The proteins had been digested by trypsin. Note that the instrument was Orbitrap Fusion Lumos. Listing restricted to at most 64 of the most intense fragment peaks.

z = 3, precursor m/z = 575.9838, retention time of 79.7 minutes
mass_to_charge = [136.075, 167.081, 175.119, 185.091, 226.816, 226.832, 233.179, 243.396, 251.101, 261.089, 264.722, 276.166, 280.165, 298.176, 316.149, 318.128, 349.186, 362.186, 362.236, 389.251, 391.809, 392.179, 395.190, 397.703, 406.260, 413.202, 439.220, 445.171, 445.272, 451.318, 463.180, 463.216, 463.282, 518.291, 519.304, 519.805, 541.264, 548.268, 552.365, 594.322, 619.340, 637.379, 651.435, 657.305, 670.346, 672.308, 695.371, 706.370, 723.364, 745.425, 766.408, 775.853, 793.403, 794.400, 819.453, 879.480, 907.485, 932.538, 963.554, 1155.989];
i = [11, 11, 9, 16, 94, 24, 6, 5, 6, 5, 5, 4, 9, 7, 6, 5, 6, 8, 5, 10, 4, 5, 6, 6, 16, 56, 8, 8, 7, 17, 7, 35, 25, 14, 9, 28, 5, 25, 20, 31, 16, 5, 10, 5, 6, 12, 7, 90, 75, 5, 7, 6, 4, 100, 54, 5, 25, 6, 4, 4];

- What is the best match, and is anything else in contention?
  [TMTpro]-GTMEALLSTEITR
Match confidence: secure, 99%
Alternative assignments: none found

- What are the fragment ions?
    175.119 y1
  261.089 int. ME
  276.166 y2
  318.128 int. STE
  362.236 b1
  389.251 y3
  445.272 b2-H2O
  463.282 b2
  518.291 y4
  594.322 b3
  619.340 y5
  695.371 a4
  706.370 y6
  723.364 b4
  766.408 a5
  794.400 b5
  819.453 y7
  907.485 b6
  932.538 y8

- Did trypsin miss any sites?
  None were missed.

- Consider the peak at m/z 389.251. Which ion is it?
  The peak at m/z 389.251 is assigned to y3, which represents the last 3 residues (ITR), charge 1+.